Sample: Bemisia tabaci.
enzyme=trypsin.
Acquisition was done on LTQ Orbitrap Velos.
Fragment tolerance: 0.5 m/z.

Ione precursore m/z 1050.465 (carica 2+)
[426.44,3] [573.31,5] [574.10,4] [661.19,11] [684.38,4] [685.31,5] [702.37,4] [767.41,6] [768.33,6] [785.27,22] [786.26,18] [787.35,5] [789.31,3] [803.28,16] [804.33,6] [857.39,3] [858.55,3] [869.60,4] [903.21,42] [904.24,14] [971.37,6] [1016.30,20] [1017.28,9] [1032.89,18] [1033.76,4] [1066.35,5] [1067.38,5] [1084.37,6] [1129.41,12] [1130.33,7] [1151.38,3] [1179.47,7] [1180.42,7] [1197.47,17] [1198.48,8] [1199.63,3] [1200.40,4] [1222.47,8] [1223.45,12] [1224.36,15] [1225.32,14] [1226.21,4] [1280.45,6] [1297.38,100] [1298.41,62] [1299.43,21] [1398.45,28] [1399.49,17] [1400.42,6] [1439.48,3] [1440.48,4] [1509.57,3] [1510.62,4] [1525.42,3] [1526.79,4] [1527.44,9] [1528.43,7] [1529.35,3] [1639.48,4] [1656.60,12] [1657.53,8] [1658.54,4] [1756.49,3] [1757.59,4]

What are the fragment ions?
y4 (574.10) | y5 (661.19) | y6 (789.31) | y7 (903.21) | y8 (1016.30) | y9 (1129.41) | y10 (1200.40) | y11 (1297.38) | y12 (1398.45) | y13 (1527.44) | y14 (1656.60) | b7 (803.28) | b9 (971.37) | b10 (1084.37) | b11 (1197.47) | b13 (1439.48) | y11-NH3 (1280.45) | y13-NH3 (1510.62) | b7-H2O (785.27) | b10-H2O (1066.35) | b10-NH3 (1067.38) | b11-H2O (1179.47) | b11-NH3 (1180.42) | b7 13C (804.33) | y7 13C (904.24) | y8 13C (1017.28) | y9 13C (1130.33) | b11 13C (1198.48) | y11 13C (1298.41) | y12 13C (1399.49) | y13 13C (1528.43) | y14 13C (1657.53)

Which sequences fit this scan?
{"NTEVEETPALINQSC[Methylthio]YDK": 0.99}

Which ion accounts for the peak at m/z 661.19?
The ion y5 accounts for m/z 661.19: the last 5 residues (SCYDK), charge 1+.

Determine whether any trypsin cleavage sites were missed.
None were missed.

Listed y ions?
y4, y5, y6, y7, y8, y9, y10, y11, y12, y13 and y14.